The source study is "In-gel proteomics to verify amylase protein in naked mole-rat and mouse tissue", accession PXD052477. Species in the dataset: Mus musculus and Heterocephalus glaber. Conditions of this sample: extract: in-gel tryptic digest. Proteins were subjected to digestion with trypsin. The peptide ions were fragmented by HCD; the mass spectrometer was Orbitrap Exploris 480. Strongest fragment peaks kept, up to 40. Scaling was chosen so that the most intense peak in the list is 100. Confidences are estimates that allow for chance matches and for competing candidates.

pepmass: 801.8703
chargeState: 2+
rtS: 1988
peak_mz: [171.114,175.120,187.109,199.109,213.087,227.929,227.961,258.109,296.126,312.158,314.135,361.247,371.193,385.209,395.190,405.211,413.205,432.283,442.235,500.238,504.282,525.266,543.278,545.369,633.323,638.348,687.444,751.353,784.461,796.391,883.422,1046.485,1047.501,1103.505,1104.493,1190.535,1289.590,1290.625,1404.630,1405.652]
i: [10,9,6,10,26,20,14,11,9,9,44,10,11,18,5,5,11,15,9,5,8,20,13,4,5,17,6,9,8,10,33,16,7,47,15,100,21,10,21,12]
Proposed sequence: TPDVSGYSYEVTER (prob. 0.99)
Modified residues: none; Formula: C69H103N17O27; Calculated monoisotopic mass: 1601.7209 Da; Share of listed intensity explained: 69%; Cleavages seen: 12 of 13; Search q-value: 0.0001; Order taken from the database: T12-E13
Fragment matches:
y1: 175.120
y3: 405.211
y4: 504.282
y5: 633.323
y6: 796.391
y7: 883.422
y8: 1046.485
y9: 1103.505
y10: 1190.535
y11: 1289.590
y12: 1404.630
y13++: 751.353
b2: 199.109
b3: 314.135
b4: 413.205
b5: 500.238
b3-H2O: 296.126
b4-H2O: 395.190
a2: 171.114
a4: 385.209
internal VS: 187.109
internal PD: 213.087
internal PDV: 312.158